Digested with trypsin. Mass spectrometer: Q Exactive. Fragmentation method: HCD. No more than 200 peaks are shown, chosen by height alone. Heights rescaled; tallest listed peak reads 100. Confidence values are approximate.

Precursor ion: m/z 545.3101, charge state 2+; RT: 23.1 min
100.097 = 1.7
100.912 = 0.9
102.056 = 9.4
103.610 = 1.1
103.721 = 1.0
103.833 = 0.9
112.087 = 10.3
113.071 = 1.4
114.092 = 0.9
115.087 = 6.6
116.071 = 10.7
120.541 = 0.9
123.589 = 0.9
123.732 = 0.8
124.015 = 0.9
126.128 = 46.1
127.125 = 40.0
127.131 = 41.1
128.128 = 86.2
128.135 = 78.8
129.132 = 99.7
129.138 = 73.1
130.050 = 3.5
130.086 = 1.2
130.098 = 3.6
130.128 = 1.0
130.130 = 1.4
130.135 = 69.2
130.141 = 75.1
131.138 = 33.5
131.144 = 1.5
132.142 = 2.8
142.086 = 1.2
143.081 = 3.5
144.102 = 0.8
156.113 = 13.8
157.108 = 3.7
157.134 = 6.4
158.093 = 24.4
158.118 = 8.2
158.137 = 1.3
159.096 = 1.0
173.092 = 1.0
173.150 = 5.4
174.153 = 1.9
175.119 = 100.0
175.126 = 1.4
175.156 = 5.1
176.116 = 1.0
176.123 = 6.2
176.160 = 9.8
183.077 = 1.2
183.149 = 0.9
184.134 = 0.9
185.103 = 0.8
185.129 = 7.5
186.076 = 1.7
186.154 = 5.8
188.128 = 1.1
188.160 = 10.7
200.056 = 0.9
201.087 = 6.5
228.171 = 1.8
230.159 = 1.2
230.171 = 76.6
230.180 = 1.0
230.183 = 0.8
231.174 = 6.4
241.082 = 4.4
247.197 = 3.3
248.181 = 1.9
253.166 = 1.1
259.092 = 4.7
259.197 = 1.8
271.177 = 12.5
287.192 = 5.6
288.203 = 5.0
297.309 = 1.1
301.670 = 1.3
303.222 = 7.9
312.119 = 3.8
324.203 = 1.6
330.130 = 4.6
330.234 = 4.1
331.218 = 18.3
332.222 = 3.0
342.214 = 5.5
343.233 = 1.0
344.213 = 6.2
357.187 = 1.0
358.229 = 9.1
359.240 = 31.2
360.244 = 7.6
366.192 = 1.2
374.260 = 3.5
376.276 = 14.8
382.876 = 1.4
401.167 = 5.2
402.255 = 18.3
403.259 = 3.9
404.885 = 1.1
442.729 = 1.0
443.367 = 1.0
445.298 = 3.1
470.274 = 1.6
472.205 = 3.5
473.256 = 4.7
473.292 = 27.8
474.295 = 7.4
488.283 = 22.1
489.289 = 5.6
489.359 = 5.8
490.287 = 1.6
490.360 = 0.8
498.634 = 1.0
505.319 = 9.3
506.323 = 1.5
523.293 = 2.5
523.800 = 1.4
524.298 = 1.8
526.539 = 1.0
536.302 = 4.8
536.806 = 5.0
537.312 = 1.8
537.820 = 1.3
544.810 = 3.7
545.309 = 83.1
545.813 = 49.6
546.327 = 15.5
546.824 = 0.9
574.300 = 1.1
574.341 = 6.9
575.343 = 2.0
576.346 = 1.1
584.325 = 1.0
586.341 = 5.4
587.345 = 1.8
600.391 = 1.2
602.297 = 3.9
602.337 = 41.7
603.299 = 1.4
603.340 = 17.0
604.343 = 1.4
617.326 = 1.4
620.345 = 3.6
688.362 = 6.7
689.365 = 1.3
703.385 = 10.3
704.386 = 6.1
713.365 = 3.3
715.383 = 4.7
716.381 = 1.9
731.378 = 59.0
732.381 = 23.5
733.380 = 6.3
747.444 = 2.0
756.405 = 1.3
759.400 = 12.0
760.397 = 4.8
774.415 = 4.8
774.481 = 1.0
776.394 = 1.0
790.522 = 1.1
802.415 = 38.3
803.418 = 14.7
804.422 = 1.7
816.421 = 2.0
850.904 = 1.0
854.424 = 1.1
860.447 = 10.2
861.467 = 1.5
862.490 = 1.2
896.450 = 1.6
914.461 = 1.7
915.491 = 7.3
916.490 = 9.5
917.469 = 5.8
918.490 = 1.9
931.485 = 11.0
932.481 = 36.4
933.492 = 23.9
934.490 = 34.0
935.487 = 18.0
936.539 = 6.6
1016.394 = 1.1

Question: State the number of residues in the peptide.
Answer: 8 residues long.

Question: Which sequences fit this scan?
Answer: [TMT6plex]-TAAEEALR (very strong)

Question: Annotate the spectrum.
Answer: 102.056 = E immonium, 112.087 = R-NH3 immonium, 115.087 = int. AA-CO, 126.128 = tag reporter, 127.125 = tag reporter, 127.131 = tag reporter, 128.128 = tag reporter, 128.135 = tag reporter, 129.132 = tag reporter, 129.138 = tag reporter, 130.128 = tag reporter, 130.130 = tag reporter, 130.135 = tag reporter, 130.141 = tag reporter, 131.138 = tag reporter, 131.144 = tag reporter, 132.142 = tag reporter isotope, 143.081 = int. AA, 157.108 = y1-H2O+, 157.134 = int. AL-CO, 158.093 = y1-NH3+, 158.137 = int. AL-CO isotope, 159.096 = y1-NH3+ isotope, 173.092 = int. AE-CO, 175.119 = y1+, 183.077 = int. AE-H2O, 185.129 = int. AL, 201.087 = int. AE, 230.171 = whole tag, 231.174 = whole tag isotope, 241.082 = int. EE-H2O, 259.092 = int. EE, 271.177 = y2-NH3+, 288.203 = y2+, 303.222 = a1+, 312.119 = int. AEE-H2O, 330.130 = int. AEE, 331.218 = b1+, 332.222 = b1+ isotope, 342.214 = y3-NH3+, 359.240 = y3+, 360.244 = y3+ isotope, 374.260 = a2+, 401.167 = int. AAEE, 402.255 = b2+, 403.259 = b2+ isotope, 445.298 = a3+, 470.274 = y4-H2O+, 473.292 = b3+, 474.295 = b3+ isotope, 488.283 = y4+, 489.289 = y4+ isotope, 536.302 = prec-H2O++, 536.806 = prec-H2O++ isotope, 537.312 = prec-H2O++ 2nd isotope, 545.309 = prec++, 545.813 = prec++ isotope, 574.341 = a4+, 575.343 = a4+ isotope, 576.346 = a4+ 2nd isotope, 584.325 = b4-H2O+, 602.337 = b4+, 603.340 = b4+ isotope, 604.343 = b4+ 2nd isotope, 617.326 = y5+, 688.362 = y6+, 689.365 = y6+ isotope, 703.385 = a5+, 704.386 = a5+ isotope, 713.365 = b5-H2O+, 731.378 = b5+, 732.381 = b5+ isotope, 733.380 = b5+ 2nd isotope, 759.400 = y7+, 760.397 = y7+ isotope, 774.415 = a6+, 802.415 = b6+, 803.418 = b6+ isotope, 804.422 = b6+ 2nd isotope, 915.491 = b7+

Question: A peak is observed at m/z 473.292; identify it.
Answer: The peak at m/z 473.292 belongs to b3+, i.e. the first 3 residues (TAA), charge 1+.